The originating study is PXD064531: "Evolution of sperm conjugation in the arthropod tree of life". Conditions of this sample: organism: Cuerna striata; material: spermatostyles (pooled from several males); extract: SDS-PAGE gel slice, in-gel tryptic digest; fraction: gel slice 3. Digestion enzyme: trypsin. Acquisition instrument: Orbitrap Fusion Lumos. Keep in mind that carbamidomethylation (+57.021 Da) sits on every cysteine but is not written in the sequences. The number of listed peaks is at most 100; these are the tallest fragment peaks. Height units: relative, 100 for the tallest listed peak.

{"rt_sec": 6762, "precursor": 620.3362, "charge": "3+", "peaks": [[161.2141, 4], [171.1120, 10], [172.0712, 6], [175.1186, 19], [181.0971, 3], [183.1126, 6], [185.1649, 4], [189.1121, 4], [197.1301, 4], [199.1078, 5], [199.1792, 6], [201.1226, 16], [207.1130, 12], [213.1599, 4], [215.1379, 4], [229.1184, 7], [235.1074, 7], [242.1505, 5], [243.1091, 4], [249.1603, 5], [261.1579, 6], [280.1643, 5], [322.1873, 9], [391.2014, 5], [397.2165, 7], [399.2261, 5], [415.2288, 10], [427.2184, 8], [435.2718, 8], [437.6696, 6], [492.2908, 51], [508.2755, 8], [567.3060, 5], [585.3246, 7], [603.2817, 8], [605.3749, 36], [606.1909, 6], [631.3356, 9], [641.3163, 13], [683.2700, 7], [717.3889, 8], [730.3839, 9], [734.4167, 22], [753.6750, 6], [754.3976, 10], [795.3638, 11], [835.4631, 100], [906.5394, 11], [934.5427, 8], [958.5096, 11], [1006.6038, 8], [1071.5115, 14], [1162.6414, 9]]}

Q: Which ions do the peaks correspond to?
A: 175.1186 is y1+, 322.1873 is y2+, 435.2718 is y3+, 492.2908 is y4+, 605.3749 is y5+, 734.4167 is y6+, 835.4631 is y7+, 1162.6414 is y10+, 172.0712 is b2+, 717.3889 is y6-NH3+, 171.1120 is int. LG, 181.0971 is int. PT-H2O, 183.1126 is int. TV-H2O, 185.1649 is int. LV-CO, 199.1078 is int. PT, 201.1226 is int. TV, 213.1599 is int. LV, 229.1184 is int. VE, 261.1579 is int. LF, 427.2184 is int. PTVE, 641.3163 is int. PTVEVD

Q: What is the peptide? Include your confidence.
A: GNPTVEVDLVTELGLFR
Probability: 0.99

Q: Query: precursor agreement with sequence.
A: The calculated m/z comes out at 620.3352, for an error of +1.7 ppm.

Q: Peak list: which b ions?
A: b2.

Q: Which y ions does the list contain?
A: y1, y2, y3, y4, y5, y6, y7 and y10.

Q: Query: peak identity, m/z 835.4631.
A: The ion at m/z 835.4631 is y7+, corresponding to the last 7 residues (TELGLFR), charge 1+.